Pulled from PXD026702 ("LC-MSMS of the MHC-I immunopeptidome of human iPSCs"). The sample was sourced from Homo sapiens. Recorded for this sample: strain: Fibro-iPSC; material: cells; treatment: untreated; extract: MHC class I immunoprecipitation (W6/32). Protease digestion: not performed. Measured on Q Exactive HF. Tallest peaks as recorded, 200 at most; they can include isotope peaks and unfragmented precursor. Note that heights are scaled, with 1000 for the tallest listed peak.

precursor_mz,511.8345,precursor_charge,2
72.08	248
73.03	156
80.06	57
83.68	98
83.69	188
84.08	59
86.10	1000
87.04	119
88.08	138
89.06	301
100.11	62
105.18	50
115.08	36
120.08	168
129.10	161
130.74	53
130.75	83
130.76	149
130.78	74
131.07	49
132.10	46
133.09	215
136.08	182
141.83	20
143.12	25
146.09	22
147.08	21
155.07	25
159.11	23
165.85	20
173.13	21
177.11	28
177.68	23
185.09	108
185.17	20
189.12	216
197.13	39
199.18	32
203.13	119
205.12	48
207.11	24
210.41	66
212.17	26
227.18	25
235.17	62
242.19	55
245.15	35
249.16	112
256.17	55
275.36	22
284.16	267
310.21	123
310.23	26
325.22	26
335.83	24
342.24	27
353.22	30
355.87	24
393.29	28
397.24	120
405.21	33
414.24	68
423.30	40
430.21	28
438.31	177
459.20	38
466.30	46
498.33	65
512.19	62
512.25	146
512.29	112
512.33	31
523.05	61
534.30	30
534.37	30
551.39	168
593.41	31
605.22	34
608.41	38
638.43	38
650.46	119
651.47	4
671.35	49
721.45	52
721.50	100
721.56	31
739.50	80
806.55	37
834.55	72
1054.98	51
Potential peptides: {"[+42.0106]-AAVLKPVLLG": "99%"}
PTMs: acetylation on the N-terminus
Precursor mass error: +0.9 ppm
Share of listed intensity explained: 36%
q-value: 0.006
Protein: Programmed cell death protein 2-like (PDCD2L, Q9BRP1)
Precursor neutral mass: 1021.654 Da
Order not fixed by the main ion series: A1-A2, P6-L8, L9-G10
Interpreted peaks:
189.12  y2
498.33  y5
739.50  y7
185.09  b2
284.16  b3
397.24  b4
834.55  b8
256.17  a3
806.55  a8
310.21  int PVL
325.22  int KPV
423.30  int PVLL
438.31  int VLKP
72.08  immonium V
84.08  immonium K-NH3
86.10  immonium L/I